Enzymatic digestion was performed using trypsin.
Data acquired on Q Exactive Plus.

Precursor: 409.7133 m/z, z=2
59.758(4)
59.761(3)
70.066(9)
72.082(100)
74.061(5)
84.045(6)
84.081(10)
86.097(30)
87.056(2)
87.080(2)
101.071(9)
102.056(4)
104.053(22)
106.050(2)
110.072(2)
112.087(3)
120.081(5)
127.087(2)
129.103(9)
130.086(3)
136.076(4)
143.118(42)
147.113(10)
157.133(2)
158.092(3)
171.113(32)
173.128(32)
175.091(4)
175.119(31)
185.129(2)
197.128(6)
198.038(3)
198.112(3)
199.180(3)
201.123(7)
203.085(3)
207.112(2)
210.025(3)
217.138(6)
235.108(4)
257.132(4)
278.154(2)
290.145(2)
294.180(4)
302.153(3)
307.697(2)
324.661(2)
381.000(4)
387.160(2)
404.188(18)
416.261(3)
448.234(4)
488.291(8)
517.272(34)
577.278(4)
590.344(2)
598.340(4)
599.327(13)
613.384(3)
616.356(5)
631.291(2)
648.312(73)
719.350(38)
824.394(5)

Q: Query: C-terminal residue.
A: Arginine [R].

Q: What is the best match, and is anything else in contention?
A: VAMLNDR (high)

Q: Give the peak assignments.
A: 72.082 [Imm-V], 648.312 [y5], 143.118 [a2], 719.350 [y6], 517.272 [y4], 171.113 [b2], 175.119 [y1], 86.097 [Imm-L/I], 104.053 [Imm-M], 404.188 [y3], 175.091 [AM-CO internal], 158.092 [y1-NH3], 203.085 [AM internal], 302.153 [b3], 112.087 [Imm-R-NH3], 324.661 [y5^2+], 387.160 [y3-NH3], 631.291 [y5-NH3], 87.056 [Imm-N], 290.145 [y2]

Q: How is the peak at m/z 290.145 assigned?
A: The peak at m/z 290.145 is y2: the last 2 residues (DR), charge 1+.

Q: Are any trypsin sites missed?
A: Zero.

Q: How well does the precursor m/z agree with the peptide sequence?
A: The error is +0.5 ppm, given a calculated m/z of 409.7131.